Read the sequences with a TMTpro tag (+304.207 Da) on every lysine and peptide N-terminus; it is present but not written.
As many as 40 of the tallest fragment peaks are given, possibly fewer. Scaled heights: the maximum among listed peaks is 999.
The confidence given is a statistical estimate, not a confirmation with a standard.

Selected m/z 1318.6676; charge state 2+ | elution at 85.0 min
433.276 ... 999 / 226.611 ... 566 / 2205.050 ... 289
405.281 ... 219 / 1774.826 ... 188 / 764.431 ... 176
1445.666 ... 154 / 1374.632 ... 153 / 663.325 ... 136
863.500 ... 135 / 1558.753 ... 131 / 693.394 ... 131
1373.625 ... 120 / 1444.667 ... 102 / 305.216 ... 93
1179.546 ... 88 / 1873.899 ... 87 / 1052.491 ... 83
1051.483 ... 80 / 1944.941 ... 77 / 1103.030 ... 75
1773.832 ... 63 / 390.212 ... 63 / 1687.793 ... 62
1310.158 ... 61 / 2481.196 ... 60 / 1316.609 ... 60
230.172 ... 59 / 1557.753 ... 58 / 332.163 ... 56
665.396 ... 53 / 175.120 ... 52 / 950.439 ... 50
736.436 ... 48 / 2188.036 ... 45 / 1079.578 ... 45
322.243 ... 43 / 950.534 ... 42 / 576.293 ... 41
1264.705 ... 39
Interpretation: QPYAVSELAGHQTSAESWGTGR - secure
Modified residues: only the fixed ones; Chemical formula: C108[13C]7H175N31[15N]2O38; Precursor error: +9.7 ppm; Explained intensity: 66%; Observed mass: 2635.321 Da; Residues the ladder does not order: P2-Y3, S14-E16, G19-G21
Annotated peaks:
175.120 → y1
390.212 → y4
576.293 → y5
663.325 → y6
950.439 → y9
1051.483 → y10
1179.546 → y11
1316.609 → y12
1373.625 → y13
1444.667 → y14
1557.753 → y15
1773.832 → y17
433.276 → b1
693.394 → b3
764.431 → b4
863.500 → b5
950.534 → b6
1079.578 → b7
405.281 → a1
665.396 → a3
736.436 → a4
1310.158 → prec-NH3^2
332.163 → int(PYA)
305.216 → cleaved tag
1052.491 → y10+i
1374.632 → y13+i
1445.666 → y14+i

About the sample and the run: Organism of origin: Mus musculus. Experimental condition: run type: fraction series; material: neocortex; fraction: basic pH fraction 64. Enzymatic digestion was performed using trypsin. Instrument = Orbitrap Exploris 480; fragmentation = HCD.